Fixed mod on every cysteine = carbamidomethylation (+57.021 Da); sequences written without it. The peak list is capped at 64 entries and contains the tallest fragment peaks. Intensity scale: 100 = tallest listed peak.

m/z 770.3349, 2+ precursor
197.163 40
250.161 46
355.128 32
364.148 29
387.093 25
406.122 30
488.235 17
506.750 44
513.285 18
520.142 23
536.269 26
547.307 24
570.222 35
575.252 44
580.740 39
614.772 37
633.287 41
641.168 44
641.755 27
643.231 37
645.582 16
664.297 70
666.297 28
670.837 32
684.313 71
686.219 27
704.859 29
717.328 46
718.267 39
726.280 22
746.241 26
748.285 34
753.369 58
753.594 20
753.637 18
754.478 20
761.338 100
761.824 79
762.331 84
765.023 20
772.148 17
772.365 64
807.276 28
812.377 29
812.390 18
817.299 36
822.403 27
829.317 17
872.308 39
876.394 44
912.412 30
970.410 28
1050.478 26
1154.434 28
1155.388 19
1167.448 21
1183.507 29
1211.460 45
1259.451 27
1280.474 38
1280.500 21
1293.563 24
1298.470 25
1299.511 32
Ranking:
#1 KLSGCSQDCEDLK - probable
Modified residues: only the fixed ones
Chemical formula: C60H102N18O25S2
Cleavages seen: 4 of 12
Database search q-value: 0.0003
From protein: Prolow-density lipoprotein receptor-related protein 1 (LRP1, Q07954)
Position in protein: 2948-2960
Taxon: Homo sapiens
Order not fixed by the main ion series: K1-S3, C5-D8, C9-D11, L12-K13
Ions assigned: y5 (664.297) | prec-H2O(2+) (761.338) | prec-NH3(2+) (761.824) | prec-NH3(2+) 13C (762.331) | b8 (876.394) | y9 (1154.434) | y10 (1211.460) | b11 (1280.500)

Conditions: Biological source: Homo sapiens. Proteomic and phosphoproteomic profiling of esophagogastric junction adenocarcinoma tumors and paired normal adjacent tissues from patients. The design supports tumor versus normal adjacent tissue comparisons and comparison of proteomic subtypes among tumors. Recorded for this sample: material: esophagogastric junction tissue. Proteins were cut into peptides with trypsin. The peptides were measured on autoflex.